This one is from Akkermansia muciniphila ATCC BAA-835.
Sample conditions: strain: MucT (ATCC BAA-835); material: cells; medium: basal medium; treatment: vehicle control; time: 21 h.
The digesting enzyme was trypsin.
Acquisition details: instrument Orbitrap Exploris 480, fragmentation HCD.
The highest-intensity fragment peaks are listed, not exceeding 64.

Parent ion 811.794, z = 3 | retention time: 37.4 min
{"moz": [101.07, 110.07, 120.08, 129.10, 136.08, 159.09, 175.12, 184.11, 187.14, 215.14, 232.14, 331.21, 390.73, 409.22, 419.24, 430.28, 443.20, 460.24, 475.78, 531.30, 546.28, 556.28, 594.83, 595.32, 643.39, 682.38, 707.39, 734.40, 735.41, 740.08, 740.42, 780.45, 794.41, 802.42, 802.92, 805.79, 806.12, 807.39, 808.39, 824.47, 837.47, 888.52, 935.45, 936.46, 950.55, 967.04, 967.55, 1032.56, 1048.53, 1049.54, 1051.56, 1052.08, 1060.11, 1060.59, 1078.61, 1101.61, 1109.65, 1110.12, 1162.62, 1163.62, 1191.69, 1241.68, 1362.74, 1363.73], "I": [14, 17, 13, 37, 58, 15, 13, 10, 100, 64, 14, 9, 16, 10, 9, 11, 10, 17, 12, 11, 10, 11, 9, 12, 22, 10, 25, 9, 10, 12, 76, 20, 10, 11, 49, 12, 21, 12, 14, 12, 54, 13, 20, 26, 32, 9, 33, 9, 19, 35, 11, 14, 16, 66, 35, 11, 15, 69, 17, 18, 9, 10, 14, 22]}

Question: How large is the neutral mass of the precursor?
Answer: Applying (m/z − 1.00728) × 3 yields 2432.360 Da.

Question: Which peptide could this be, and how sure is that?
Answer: TIVGEGTKIDN(deam)LIQLGHNVVVGR
Est. probability: 0.85

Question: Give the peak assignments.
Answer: Imm-Q = 101.07 | Imm-H = 110.07 | y1 = 175.12 | a2 = 187.14 | b2 = 215.14 | y2 = 232.14 | y3 = 331.21 | y7++ = 390.73 | y8++ = 419.24 | y4 = 430.28 | y9++ = 475.78 | y10-NH3++ = 531.30 | b11-H2O++ = 556.28 | y6 = 643.39 | y7 = 780.45 | prec-NH3+++ = 806.12 | y15++ = 824.47 | y8 = 837.47 | y9 = 950.55 | y18++ = 967.55 | b20++ = 1052.08 | y20++ = 1060.59 | y10 = 1078.61 | b21++ = 1101.61 | y11 = 1191.69

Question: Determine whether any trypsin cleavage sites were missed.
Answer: Cleavage did not occur after K8; the total is 1.